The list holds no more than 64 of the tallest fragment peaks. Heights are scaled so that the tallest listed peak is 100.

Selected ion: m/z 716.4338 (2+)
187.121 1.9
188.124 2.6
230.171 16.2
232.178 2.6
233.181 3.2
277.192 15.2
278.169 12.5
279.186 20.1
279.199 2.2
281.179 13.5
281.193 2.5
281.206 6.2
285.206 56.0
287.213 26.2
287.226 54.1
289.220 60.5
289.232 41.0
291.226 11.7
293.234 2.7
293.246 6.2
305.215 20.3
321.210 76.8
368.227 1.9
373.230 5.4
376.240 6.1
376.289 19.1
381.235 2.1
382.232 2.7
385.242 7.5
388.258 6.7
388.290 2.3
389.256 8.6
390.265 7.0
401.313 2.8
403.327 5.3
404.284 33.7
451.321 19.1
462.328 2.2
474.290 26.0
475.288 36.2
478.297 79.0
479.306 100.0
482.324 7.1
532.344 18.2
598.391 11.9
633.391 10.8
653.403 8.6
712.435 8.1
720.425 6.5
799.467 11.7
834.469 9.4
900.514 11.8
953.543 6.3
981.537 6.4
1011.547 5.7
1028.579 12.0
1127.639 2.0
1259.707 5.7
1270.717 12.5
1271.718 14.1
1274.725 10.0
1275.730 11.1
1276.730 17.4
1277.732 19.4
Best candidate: (tmtpro)-VQTSNFK(tmtpro)
Estimated confidence: firm
Modified residues: a TMTpro tag on the N-terminus and a TMTpro tag on K7
Precursor mass error: +10.6 ppm
Intensity explained: 20%
Bonds covered: 6 of 6
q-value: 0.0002
Taxon: Mus musculus
Interpreted peaks: 305.215 = whole tag; 376.289 = a1; 404.284 = b1; 451.321 = y1; 532.344 = b2; 598.391 = y2; 633.391 = b3; 712.435 = y3; 720.425 = b4; 799.467 = y4; 834.469 = b5; 900.514 = y5; 953.543 = a6; 981.537 = b6; 1011.547 = y6-17; 1028.579 = y6

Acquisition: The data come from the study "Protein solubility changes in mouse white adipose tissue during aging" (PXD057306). organism=Mus musculus. The sample: run type: fraction series; material: white adipose tissue; fraction: basic pH reverse phase fraction 34. Proteins were subjected to digestion with trypsin. The fragmentation method was HCD, and the measurements were made on Q Exactive HF.